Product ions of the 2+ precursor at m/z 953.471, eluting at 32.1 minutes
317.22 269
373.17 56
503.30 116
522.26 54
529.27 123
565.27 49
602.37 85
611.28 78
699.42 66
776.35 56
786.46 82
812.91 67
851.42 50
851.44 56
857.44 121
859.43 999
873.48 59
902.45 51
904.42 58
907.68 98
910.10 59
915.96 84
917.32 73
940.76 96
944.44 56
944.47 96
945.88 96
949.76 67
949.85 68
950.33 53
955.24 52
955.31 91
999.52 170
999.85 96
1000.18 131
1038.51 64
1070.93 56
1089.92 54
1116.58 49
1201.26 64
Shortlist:
1) STPQSQFQESSPVWKLG 99%
PTMs: none | Elemental formula: C85H128N22O28 | Intensity explained: 49% | Backbone bonds with an ion: 10 of 16 | Source protein: Methylmalonyl-CoA epimerase, mitochondrial (Mcee, Q9D1I5) | Residues: 32-48 | Species: Mus musculus | Precursor neutral mass: 1904.927 Da | Order not fixed by the main ion series: S1-T2, P3-F7, K15-L16
Explained peaks:
317.22 269 y3
373.17 56 ?
503.30 116 y4
522.26 54 ?
529.27 123 ?
565.27 49 ?
602.37 85 y5
611.28 78 b6-H2O
699.42 66 y6
776.35 56 b7
786.46 82 y7
812.91 67 ?
851.42 50 ?
851.44 56 ?
857.44 121 ?
859.43 999 y15^2+
873.48 59 y8
902.45 51 ?
904.42 58 b8
907.68 98 ?
910.10 59 ?
915.96 84 b16^2+
917.32 73 ?
940.76 96 ?
944.44 56 ?
944.47 96 precursor-H2O^2+
945.88 96 ?
949.76 67 ?
949.85 68 ?
950.33 53 ?
955.24 52 ?
955.31 91 ?
999.52 170 ?
999.85 96 ?
1000.18 131 ?
1038.51 64 ?
1070.93 56 ?
1089.92 54 ?
1116.58 49 ?
1201.26 64 ?

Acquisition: The material is from Mus musculus. Protease digestion: not performed. Spectra were acquired on timsTOF HT.